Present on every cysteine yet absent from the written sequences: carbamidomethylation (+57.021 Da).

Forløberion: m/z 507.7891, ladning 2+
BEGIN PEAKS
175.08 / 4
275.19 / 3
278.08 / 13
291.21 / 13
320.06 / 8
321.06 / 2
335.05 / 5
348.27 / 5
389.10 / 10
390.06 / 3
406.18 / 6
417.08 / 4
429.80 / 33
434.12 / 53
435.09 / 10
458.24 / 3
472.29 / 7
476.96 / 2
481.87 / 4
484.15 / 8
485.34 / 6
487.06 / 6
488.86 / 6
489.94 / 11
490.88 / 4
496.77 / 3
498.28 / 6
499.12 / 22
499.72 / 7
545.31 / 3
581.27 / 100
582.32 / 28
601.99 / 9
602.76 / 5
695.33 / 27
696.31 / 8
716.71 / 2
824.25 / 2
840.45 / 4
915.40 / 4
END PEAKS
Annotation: y1 +R at 175.08, y4 +PLV at 484.15, y5 +P at 581.27, y5²⁺ at 291.21, y6 +N at 695.33, y6²⁺ at 348.27, y7²⁺ +Y at 429.80, y8 +G at 915.40, y8²⁺ at 458.24, b3 +VGY at 320.06, b4 +N at 434.12, b8 at 840.45, b4-NH3 at 417.08, a4 at 406.18, b4 isotope at 435.09, y5 isotope at 582.32, y6 isotope at 696.31
Proposed sequence: VGYNPPLVR, 0.99
Formula: C47H75N13O12; Precursor error: -2.1 ppm; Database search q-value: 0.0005; Neutral mass: 1013.564 Da; Order not shown by the fragments: P6-V8

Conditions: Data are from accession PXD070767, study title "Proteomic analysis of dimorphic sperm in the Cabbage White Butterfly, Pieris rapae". The sample is from Pieris rapae rapae. The study characterizes the sperm proteome of the Cabbage White butterfly, comparing fertilizing eupyrene sperm with anucleate apyrene sperm. Sperm morphs were separated by panning from wild-caught adult males, pooled three males per biological replicate (six per morph), and analyzed label-free with technical replicates. Conditions of this sample: health: wild-caught adult male. The protease here was trypsin. Instrument = Orbitrap Fusion Lumos; fragmentation = CID. Low-resolution MS/MS; allow 0.5 m/z on fragment masses.